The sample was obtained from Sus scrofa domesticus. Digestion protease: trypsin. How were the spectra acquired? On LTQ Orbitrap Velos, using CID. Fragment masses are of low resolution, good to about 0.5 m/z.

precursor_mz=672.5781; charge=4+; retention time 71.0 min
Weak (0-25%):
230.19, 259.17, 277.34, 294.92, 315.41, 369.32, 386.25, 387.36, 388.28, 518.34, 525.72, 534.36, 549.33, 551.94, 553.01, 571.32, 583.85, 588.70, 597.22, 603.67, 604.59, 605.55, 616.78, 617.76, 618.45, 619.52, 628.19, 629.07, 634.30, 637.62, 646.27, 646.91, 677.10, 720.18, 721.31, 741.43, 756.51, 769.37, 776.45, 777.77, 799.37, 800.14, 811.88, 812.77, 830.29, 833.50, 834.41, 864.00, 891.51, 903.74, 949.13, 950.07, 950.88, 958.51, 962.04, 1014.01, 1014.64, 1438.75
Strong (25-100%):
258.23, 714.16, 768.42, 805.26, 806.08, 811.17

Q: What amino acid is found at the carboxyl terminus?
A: R (arginine).

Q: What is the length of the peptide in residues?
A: A total of 23 residues.

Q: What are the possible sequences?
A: AWQYLEDETLGFGKSVC[+57.0215]DSLGRR
Reliability: firm, 99%

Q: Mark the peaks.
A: 230.19 [a2] | 258.23 [b2] | 294.92 [y5++] | 386.25 [b3] | 549.33 [b4] | 714.16 [y19+++] | 720.18 [y13++] | 768.42 [y20+++] | 776.45 [y14++] | 811.17 [y21+++ or b14-H2O++] | 891.51 [y16++] | 949.13 [y17++] | 1438.75 [y13]

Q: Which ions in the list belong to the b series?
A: b2, b3 and b4.

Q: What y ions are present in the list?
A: y5, y13, y14, y16, y17, y19 and y20.

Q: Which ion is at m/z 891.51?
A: m/z: 891.51 | Ion: y16++ | Description: the last 16 residues (ETLGFGKSVCDSLGRR), charge 2+